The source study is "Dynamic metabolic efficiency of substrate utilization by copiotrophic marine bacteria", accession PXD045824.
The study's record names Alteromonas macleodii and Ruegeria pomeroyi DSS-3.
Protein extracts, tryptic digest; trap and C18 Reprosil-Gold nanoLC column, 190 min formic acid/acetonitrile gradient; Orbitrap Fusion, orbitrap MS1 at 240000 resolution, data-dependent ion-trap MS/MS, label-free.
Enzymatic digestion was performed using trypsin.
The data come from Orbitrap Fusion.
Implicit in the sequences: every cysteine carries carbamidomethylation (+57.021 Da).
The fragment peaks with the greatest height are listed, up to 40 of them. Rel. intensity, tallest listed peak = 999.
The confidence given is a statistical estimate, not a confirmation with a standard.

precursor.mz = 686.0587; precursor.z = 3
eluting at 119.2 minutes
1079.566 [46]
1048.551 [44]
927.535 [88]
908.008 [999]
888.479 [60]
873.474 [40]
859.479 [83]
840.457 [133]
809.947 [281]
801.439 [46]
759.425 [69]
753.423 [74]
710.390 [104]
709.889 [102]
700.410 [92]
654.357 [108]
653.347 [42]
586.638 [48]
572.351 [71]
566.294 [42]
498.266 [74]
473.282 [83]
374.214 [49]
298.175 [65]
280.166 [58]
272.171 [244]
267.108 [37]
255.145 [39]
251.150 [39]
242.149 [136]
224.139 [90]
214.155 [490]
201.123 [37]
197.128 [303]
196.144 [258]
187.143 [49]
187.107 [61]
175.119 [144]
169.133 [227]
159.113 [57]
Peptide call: QIPVTVLQLDNLQVVAQR + a sodium ion in place of a proton (+21.982 Da) (site open) (high)
Protein: Large ribosomal subunit protein uL3 (rplC, Q5LLU6) | Location: 22-39 | Protein's organism: Ruegeria pomeroyi | Observed mass: 2055.154 Da
Marked peaks: y1 175.119, y3 374.214, y4 473.282, y5 572.351, y6 700.410, y8 927.535, y11²⁺ 653.347, y12²⁺ 709.889, y13²⁺ 759.425, y14²⁺ 809.947, y15²⁺ 859.479, y16²⁺ 908.008, b2 242.149, y14-NH3²⁺ 801.439, b2-H2O 224.139, a2 214.155, PV-CO internal 169.133, PV internal 197.128, VT internal 201.123, PVT-H2O internal 280.166, PVT internal 298.175, y12²⁺ 13C 710.390